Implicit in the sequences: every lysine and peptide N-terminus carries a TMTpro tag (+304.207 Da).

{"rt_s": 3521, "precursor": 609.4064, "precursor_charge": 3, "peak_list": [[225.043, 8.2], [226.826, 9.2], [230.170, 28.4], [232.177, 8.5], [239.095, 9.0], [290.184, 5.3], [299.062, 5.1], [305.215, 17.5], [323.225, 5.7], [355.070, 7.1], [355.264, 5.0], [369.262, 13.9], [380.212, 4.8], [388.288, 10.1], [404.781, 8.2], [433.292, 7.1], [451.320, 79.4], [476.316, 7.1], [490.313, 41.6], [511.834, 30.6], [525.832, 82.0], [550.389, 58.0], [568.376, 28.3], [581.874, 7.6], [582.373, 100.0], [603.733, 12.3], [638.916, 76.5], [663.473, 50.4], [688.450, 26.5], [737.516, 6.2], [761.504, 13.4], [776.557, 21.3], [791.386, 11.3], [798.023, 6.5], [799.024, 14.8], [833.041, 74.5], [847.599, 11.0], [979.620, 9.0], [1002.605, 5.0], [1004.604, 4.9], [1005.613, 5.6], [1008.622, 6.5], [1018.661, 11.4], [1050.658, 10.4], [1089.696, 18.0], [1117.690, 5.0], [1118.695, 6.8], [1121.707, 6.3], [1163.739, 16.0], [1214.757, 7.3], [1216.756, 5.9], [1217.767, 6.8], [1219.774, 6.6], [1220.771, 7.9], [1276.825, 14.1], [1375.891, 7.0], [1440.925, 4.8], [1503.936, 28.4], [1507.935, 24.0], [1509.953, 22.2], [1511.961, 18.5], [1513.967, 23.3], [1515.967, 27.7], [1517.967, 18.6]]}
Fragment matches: y1 +K at 451.320 | y2 +V at 550.389 | y3 +L at 663.473 | y4 +L at 776.557 | y5 +A at 847.599 | y7 +GN at 1018.661 | y8 +A at 1089.696 | b1 +K at 737.516 | b1^2 at 369.262 | b2^2 +A at 404.781 | b3^2 +G at 433.292 | b4 +N at 979.620 | b4^2 at 490.313 | b5 +A at 1050.658 | b5^2 at 525.832 | b6 +L at 1163.739 | b6^2 at 582.373 | b7 +L at 1276.825 | b7^2 at 638.916 | b8 +V at 1375.891 | b8^2 at 688.450 | precursor-NH3^3 at 603.733 | cleaved tag at 305.215
Interpretation: KAGNALLVK (99%)
Molecular formula: C65[13C]21H151N15[15N]6O20
Monoisotopic mass: 1825.1971 Da
Precursor mass error: +0.2 ppm
Protein: Enolase (eno, Q6MPQ2)
Taxon: Bdellovibrio bacteriovorus
Neutral mass: 1825.197 Da
Stretches of unproven order: none

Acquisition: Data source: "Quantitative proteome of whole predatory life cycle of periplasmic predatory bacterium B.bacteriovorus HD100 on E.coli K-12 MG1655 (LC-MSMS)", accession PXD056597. The sample is from Bdellovibrio bacteriovorus HD100. Sample conditions: strain: HD100 and K-12 MG1655; material: cell pellet; genotype: wild type; medium: Ca/HEPES buffer. Digested with trypsin. The instrument was Orbitrap Fusion Lumos.